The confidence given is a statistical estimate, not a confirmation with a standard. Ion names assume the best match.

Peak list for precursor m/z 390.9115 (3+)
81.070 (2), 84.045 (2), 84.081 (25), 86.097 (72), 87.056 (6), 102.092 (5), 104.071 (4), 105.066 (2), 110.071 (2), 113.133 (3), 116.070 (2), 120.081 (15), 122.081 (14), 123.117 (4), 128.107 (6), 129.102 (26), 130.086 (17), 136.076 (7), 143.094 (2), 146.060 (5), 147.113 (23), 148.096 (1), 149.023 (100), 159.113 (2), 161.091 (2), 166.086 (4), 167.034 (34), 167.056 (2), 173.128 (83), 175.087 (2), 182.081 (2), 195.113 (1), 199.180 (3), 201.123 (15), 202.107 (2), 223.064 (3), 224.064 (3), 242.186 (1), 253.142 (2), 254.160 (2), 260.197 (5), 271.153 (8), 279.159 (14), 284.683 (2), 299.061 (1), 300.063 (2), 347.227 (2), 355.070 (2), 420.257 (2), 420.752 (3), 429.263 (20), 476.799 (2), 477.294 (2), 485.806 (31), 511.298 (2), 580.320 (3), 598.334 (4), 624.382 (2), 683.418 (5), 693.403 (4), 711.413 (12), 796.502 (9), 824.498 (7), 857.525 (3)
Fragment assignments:
84.081 immonium K-NH3
86.097 immonium L/I
129.102 y1-H2O
130.086 y1-NH3
147.113 y1
173.128 a2
201.123 b2
242.186 y2-H2O
254.160 int PR
260.197 y2
347.227 y3
420.257 y8-H2O++
420.752 y8-NH3++
429.263 y8++
476.799 y9-H2O++
477.294 y9-NH3++
485.806 y9++
511.298 int PRGSL
598.334 int PRGSLS
624.382 b6
683.418 a7
693.403 b7-H2O
711.413 b7
796.502 a8
824.498 b8
857.525 y8
Ranking:
1) SIIPRGSLSLK (99%)
Chemical formula: C52H95N15O15; Error: -0.5 ppm; Share of listed intensity explained: 58%; Bonds covered: 7 of 10; Protein: Transformation/transcription domain-associated protein (TRRAP, Q9Y4A5); Residues: 213-223; Taxon: Homo sapiens; Order taken from the database: S1-I2, P4-G6

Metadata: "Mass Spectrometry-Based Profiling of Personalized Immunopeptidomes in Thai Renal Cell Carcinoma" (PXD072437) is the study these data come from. Species sampled: Homo sapiens. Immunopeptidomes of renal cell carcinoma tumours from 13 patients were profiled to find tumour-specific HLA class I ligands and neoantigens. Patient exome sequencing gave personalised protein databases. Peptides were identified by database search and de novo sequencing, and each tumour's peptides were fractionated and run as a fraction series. The sample: material: kidney tumour tissue; clinical group: renal cell carcinoma; extract: HLA class I immunopeptides (W6/32 immunoprecipitation); fraction: 3. No enzymatic digestion preceded the measurement of these peptides. The instrument was Q Exactive HF.